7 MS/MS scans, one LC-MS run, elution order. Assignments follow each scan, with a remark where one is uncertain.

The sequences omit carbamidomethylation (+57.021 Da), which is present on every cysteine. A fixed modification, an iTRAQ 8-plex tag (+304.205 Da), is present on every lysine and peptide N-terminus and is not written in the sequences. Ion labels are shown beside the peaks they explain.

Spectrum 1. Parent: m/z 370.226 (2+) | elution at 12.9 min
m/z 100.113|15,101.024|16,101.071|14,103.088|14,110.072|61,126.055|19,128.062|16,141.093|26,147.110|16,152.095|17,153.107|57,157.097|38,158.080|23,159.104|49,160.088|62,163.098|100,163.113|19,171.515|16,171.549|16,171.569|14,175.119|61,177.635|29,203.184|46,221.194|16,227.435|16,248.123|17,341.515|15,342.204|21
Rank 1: unassigned
Precursor neutral mass: 738.437 Da

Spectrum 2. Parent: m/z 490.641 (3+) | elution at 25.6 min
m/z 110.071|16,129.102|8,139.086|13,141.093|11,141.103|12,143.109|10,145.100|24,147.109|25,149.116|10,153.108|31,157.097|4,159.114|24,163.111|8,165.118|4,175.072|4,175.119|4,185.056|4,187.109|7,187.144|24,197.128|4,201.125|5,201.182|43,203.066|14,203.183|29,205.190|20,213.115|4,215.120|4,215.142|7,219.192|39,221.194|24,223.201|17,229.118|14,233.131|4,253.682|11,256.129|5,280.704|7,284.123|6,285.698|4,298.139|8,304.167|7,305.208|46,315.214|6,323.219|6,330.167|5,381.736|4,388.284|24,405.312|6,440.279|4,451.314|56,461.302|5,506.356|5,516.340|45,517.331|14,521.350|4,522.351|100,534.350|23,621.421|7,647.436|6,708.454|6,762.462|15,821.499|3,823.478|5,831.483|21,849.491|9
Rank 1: no peptide assigned
Precursor neutral mass: 1468.901 Da

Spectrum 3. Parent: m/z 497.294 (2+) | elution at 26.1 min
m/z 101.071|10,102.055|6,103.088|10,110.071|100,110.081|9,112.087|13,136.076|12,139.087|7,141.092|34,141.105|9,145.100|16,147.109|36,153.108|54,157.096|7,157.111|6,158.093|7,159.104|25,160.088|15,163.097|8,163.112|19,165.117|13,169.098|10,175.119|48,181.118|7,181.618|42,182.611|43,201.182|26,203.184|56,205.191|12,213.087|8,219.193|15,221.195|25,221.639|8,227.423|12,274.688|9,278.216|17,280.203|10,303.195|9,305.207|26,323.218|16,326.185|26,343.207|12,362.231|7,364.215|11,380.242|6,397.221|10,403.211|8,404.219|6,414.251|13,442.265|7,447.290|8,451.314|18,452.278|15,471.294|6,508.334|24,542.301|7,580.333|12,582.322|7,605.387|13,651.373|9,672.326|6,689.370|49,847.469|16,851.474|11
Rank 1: not identified
Precursor neutral mass: 992.573 Da

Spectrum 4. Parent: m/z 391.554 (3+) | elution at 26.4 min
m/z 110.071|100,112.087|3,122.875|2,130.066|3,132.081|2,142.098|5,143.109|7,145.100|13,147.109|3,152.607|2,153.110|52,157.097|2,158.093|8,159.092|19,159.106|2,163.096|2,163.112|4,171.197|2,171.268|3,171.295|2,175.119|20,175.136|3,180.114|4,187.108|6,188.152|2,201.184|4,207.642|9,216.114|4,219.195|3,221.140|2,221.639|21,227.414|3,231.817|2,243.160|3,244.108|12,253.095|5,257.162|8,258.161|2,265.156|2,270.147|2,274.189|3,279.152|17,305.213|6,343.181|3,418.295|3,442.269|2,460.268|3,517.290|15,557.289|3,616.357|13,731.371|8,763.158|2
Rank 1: no peptide assigned
Precursor neutral mass: 1171.640 Da

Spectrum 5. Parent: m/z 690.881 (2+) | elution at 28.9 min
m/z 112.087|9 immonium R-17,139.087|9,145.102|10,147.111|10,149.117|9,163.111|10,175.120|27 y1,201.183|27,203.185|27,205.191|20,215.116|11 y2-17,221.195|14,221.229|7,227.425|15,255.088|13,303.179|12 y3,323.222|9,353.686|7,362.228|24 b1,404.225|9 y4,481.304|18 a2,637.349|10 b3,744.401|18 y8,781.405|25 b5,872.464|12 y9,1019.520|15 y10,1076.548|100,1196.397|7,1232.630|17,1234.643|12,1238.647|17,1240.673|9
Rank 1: GFQSGPVTAGR (90%)
Formula: C53[13C]7H97N18[15N]O18
Theoretical neutral mass: 1379.7464 Da
Protein match: G-rich sequence factor 1 (GRSF1, A0A452FJP7)
Organism: Capra hircus
Precursor neutral mass: 1379.747 Da

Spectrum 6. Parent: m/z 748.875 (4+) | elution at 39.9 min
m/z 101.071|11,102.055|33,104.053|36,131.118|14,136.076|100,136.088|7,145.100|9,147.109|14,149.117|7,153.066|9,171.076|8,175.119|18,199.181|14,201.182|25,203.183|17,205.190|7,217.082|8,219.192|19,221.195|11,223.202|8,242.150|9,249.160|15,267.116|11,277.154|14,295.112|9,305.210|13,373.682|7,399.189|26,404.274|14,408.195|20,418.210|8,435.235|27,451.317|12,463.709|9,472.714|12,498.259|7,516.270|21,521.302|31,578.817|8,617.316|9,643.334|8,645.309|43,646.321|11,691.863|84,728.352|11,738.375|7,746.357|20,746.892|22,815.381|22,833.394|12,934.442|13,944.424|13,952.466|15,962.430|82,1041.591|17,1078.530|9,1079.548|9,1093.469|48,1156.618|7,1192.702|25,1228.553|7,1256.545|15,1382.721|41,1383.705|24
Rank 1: no reliable match
Precursor neutral mass: 2991.471 Da

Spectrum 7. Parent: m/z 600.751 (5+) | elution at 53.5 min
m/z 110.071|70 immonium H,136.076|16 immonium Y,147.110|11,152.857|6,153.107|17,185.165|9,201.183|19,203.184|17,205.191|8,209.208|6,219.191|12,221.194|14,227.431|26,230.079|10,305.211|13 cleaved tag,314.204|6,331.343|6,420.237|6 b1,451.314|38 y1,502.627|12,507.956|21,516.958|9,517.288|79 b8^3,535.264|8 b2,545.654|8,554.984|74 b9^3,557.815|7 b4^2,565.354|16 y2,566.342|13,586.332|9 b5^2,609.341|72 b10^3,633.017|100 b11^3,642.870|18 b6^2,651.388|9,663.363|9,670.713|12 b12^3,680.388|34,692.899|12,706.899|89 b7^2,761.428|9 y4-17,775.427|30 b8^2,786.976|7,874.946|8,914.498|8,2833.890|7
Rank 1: DDFKGLQHLYALVLVNNK (98%)
Formula: C117[13C]21H223N34[15N]3O36
Theoretical neutral mass: 2998.7372 Da
Protein match: Biglycan (BGN, A0A452DTM3)
Organism: Capra hircus
Precursor neutral mass: 2998.719 Da

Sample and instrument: The sample originates from Capra hircus. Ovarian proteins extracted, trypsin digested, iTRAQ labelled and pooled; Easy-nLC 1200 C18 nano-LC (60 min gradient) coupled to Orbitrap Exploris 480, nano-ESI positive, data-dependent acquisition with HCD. Protease: trypsin.